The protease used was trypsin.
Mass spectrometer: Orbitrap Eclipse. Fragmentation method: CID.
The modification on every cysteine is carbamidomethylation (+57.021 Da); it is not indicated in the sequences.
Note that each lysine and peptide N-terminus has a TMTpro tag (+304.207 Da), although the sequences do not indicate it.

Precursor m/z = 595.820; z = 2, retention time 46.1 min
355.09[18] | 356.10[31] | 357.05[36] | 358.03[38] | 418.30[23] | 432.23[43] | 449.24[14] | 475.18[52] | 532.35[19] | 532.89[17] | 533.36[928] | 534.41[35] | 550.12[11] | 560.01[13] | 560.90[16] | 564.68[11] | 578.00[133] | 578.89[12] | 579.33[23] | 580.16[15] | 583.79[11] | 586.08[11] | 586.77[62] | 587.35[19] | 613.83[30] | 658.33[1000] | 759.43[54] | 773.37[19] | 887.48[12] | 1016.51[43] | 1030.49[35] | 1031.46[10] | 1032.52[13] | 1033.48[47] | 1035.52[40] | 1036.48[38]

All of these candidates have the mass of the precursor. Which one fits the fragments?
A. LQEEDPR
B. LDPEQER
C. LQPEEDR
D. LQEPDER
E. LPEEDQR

LDPEQER, labeled B. The matched b and y ions number 3 for A, 7 for B, 3 for C, 4 for D and 3 for E.

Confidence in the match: 0.99
Assigned peaks: [(658.33, "y5"), (759.43, "b4"), (432.23, "y3"), (1016.51, "b6"), (418.30, "b1"), (773.37, "y6"), (887.48, "b5")]